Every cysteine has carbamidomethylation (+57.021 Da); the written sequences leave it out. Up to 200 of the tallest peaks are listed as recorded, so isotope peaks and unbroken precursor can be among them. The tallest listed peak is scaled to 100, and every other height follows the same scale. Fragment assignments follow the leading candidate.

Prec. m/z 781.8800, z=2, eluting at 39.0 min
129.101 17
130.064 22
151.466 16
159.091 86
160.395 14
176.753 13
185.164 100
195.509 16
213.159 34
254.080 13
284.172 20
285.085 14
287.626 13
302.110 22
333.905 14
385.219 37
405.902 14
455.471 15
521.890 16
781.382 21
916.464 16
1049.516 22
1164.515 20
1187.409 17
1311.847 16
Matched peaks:
y2	284.172
y3	385.219
y9	1049.516
y10	1164.515
b2	213.159
y1-H2O	129.101
a2	185.164
immonium W	159.091
Match: IVWDTSNQAYTHK (prob. 90%)
Modified residues: none
Monoisotopic mass: 1561.7525 Da
Precursor mass error: -4.5 ppm
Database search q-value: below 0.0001
Source protein: 1-deoxy-D-xylulose-5-phosphate synthase (dxs, A0A0K2G973)
Protein positions: 67-79

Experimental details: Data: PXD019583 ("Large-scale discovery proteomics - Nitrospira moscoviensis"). This sample is of Nitrospira moscoviensis origin. Enzyme used for proteolysis: trypsin. The instrument in this experiment was Q Exactive.